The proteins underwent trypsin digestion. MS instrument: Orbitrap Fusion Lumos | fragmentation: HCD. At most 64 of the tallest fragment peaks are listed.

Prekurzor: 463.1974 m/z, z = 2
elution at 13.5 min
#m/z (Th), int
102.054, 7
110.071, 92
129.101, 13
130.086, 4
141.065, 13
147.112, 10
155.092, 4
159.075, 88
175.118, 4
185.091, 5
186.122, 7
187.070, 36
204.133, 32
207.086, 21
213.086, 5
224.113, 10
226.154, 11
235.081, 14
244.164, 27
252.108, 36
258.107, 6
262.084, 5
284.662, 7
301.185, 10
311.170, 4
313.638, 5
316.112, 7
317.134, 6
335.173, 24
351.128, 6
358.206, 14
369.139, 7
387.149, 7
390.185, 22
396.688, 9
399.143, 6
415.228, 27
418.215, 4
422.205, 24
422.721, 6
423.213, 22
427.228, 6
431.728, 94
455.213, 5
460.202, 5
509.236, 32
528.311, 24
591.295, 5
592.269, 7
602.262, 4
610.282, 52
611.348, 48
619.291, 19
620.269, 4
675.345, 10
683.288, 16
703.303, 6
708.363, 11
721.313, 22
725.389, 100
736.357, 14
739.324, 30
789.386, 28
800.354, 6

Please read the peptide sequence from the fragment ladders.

In neutral form, the 2+ precursor at m/z 463.1974 has a mass of 924.380 Da.

Stepping through the y ions from the C-terminus, beginning from water plus a proton (19.018):
y1 147.112: +128.094 = K
y2 204.133: +57.021 = G
y3 335.173: +131.040 = M
y4 422.205: +87.032 = S
y5 509.236: +87.031 = S
y6 610.282: +101.046 = T
y7 739.324: +129.042 = E
Whole peptide (MH+) minus the last y ion: 186.06 = possibly W, or A + D, or E + G (order not shown)

b ladder, starting at 1.007 for a proton, read from the N-terminus:
b(n) 187.070: +186.063 = possibly W, or A + D, or E + G (order not shown)
b(n) 316.112: +129.042 = E

Sequence with mass gaps: {186.063}ETSSMGK.

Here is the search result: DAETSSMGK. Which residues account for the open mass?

186.063 Da is DA, whose residues add up to 186.064.
Peptide mass: 924.386 Da (calculated).

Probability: 0.99
Peak identities: 102.054: immonium E, 129.101: y1-18, 130.086: y1-17, 147.112: y1, 159.075: a2, 186.122: y2-18, 187.070: b2, 204.133: y2, 316.112: b3, 335.173: y3, 422.205: y4, 509.236: y5, 592.269: y6-18, 610.282: y6, 721.313: y7-18, 739.324: y7